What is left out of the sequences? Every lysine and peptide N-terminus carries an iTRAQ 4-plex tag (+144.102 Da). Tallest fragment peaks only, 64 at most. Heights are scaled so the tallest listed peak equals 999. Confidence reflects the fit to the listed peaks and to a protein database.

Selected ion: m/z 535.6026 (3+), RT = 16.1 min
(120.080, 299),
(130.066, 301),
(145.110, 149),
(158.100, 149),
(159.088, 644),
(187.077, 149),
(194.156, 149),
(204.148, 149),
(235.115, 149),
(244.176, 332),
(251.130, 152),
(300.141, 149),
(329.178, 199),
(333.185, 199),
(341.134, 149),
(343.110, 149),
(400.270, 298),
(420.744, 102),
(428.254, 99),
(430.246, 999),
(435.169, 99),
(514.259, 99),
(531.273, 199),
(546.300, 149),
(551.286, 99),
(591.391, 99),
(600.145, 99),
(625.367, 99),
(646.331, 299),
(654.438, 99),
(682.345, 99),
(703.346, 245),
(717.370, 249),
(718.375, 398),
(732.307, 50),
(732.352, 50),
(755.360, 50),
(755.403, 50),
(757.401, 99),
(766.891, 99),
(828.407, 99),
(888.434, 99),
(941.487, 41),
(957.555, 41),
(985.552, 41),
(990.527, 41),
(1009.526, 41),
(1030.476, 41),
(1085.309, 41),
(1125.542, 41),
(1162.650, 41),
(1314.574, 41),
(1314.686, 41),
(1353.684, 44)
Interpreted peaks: 145.110 -> cleaved tag | 244.176 -> b1 | 333.185 -> y3 | 400.270 -> b3 | 430.246 -> y4 | 514.259 -> y5-NH3 | 531.273 -> y5 | 646.331 -> b5 | 703.346 -> b6 | 717.370 -> y6 | 828.407 -> y7-NH3 | 888.434 -> b8 | 941.487 -> y9-H2O
Top candidate: VVGMDGGQWTPASR
Confidence: secure
Alternatives: -
Modifications: only the fixed ones; Molecular formula: C66[13C]3H109N20[15N]O21S; Precursor mass error: -2.4 ppm; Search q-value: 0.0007; Protein match: Multicopper oxidase, type 1 (COLO4_26051, A0A1R3HZ71); Location: 443-456; Precursor neutral mass: 1603.786 Da

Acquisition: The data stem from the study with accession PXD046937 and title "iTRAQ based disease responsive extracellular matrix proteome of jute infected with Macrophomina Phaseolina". Origin (species): Corchorus olitorius. Recorded for this sample: run type: fraction series; material: seedling extracellular matrix; extract: CaCl2-extracted cell wall proteins; itraq mix: uninfected control (114), Macrophomina phaseolina infected 24 h (115), 48 h (116), 96 h (117); fraction: SCX fraction 6. Protease: trypsin. Measured on TripleTOF 6600.